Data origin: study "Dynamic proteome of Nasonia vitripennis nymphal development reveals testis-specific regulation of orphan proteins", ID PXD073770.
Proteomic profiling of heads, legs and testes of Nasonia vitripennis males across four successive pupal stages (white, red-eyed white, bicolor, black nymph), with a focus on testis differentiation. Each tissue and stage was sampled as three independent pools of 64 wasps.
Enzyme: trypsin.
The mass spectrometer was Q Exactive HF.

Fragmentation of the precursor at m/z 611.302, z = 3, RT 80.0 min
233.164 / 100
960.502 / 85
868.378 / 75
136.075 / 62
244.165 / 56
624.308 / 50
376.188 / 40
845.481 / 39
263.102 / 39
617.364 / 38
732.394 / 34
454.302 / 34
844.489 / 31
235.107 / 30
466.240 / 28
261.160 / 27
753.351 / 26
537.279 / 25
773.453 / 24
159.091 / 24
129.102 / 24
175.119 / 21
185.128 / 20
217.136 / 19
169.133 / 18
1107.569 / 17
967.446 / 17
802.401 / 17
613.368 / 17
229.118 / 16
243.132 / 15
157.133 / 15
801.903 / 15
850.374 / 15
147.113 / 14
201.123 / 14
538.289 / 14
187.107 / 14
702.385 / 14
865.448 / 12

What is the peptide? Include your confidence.
LAFLEQYVDESAYQR - 99%

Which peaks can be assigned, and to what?
Imm-Y 136.075 | a2 157.133 | y1 175.119 | b2 185.128 | y3 466.240 | y4 537.279 | y5 624.308 | b6 702.385 | y6 753.351 | y7-H2O 850.374 | b7 865.448 | y7 868.378 | y8 967.446

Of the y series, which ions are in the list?
y1, y3, y4, y5, y6, y7 and y8.

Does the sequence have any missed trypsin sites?
Count: 0.

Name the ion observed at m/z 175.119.
Ion y1 is the peak at m/z 175.119: the last residue (R), charge 1+.